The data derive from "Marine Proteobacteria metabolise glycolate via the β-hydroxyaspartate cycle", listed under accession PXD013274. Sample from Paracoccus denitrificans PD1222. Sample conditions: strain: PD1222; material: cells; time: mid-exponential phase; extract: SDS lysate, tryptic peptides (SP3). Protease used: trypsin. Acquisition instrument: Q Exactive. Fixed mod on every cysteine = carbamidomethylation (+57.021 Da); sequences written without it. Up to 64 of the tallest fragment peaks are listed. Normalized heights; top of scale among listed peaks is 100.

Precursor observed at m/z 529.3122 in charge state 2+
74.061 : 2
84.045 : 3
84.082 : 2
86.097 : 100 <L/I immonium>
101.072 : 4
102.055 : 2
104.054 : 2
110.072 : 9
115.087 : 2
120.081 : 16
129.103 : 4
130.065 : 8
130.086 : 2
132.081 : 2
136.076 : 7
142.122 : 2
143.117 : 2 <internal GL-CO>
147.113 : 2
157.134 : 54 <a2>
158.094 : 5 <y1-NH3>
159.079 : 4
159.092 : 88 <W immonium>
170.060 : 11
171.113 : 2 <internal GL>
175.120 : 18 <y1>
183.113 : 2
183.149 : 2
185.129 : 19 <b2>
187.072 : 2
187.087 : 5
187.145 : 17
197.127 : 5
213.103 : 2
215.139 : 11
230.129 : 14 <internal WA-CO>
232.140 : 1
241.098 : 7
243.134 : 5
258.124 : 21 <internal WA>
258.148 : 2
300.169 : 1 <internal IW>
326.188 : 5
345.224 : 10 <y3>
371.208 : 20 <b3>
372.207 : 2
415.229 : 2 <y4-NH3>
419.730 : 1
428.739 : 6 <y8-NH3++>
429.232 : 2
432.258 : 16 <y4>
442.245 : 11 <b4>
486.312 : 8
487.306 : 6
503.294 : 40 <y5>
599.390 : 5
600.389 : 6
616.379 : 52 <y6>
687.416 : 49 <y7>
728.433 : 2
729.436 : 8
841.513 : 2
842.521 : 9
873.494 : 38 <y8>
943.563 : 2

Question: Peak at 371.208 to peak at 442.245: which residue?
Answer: The spacing of 71.037 matches alanine (A), whose residue mass is 71.037.

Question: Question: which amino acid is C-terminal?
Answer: R (arginine).

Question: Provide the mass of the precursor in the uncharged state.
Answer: 1056.610 Da; that is (m/z − 1.00728) times 2.

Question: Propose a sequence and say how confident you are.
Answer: AIWALASGLR (very strong)

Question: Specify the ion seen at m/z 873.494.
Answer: The peak at m/z 873.494 is the ion y8, which here means the last 8 residues (WALASGLR), charge 1+.

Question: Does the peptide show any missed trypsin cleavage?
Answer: Zero missed sites.